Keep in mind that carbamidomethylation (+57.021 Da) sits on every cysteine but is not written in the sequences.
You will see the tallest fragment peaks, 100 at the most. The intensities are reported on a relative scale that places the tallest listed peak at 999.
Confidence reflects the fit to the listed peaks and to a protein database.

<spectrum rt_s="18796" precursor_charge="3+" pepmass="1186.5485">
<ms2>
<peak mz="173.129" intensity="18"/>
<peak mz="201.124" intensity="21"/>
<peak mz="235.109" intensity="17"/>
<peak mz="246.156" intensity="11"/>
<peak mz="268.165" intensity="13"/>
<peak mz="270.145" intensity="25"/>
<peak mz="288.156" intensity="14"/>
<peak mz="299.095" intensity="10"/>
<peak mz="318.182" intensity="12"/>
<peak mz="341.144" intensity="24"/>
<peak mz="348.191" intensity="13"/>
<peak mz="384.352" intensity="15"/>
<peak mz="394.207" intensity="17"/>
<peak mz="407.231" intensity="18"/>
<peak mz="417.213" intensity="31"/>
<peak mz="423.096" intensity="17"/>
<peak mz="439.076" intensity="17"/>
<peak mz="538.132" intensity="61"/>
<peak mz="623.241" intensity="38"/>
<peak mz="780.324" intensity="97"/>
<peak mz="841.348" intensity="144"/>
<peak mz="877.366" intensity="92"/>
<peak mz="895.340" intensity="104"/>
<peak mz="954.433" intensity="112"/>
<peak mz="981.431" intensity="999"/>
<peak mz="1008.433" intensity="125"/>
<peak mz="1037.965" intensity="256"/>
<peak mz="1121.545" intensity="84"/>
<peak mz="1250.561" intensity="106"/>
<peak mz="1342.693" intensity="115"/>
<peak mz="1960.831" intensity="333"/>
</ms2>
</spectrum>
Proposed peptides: {"TVSFLCDM[+15.9949]DIATLLPQDFSHEILDESCQEK": 0.90}
Molecular formula: C152H237N37O55S3; Calculated monoisotopic mass: 3556.6048 Da; Cleavages seen: 8 of 29; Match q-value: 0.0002; Protein's organism: Toxoplasma gondii; Neutral mass: 3556.624 Da; Residues the ladder does not order: T1-V2, F4-L13, P15-H20, E21-I22, E25-K30
Peaks accounted for: a2 (173.129) | b2 (201.124) | internal-SF (235.109) | b3-H2O (270.145) | b3 (288.156) | internal-PQD (341.144) | internal-SFL (348.191) | b4-H2O (417.213) | internal-CDM[+15.9949]D (538.132) | y6 (780.324) | y7 (895.340) | y16(2+) (981.431) | y8 (1008.433) | y17(2+) (1037.965) | y10 (1250.561)

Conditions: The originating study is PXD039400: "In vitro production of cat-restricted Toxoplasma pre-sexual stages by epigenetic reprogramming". Species listed for the study: Homo sapiens and Toxoplasma gondii RH. Conditions of this sample: strain: RH AP2XII-1 mAID / AP2XI-2 mAID; material: infected human foreskin fibroblast cells; genotype: AP2XII-1 and AP2XI-2 conditional double knockdown (auxin-inducible degron); treatment: indole-3-acetic acid (AP2 depletion); time: 48 h; medium: DMEM with 10% fetal bovine serum. Enzyme used for proteolysis: trypsin. Analysis was carried out on Q Exactive HF.